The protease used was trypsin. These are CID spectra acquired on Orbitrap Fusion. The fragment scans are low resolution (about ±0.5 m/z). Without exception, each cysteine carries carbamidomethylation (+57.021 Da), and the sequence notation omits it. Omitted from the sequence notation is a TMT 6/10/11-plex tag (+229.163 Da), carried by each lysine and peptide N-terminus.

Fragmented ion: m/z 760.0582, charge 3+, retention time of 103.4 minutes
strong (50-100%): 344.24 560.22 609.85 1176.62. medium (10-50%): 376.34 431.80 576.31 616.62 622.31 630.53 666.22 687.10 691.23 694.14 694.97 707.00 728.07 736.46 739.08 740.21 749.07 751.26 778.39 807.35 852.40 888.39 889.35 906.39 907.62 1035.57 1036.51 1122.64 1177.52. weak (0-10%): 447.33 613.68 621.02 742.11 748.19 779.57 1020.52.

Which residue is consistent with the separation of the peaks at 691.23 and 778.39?
The step is 87.16; serine (S) has residue mass 87.03 and matches it.

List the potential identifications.
FSVEDIDSHLQSDEAK
Est. probability: 99%

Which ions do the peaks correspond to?
376.34 = y1 | 447.33 = y2 | 576.31 = y3 | 691.23 = y4 | 778.39 = y5 | 906.39 = y6 | 622.31 = y9(2+) | 736.46 = y11(2+) | 807.35 = b5 | 1035.57 = b7 | 1122.64 = b8 | 630.53 = b9(2+) | 687.10 = b10(2+) | 751.26 = b11(2+) | 852.40 = b13(2+) | 888.39 = y6-H2O | 779.57 = y5 13C

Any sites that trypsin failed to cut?
No site was missed.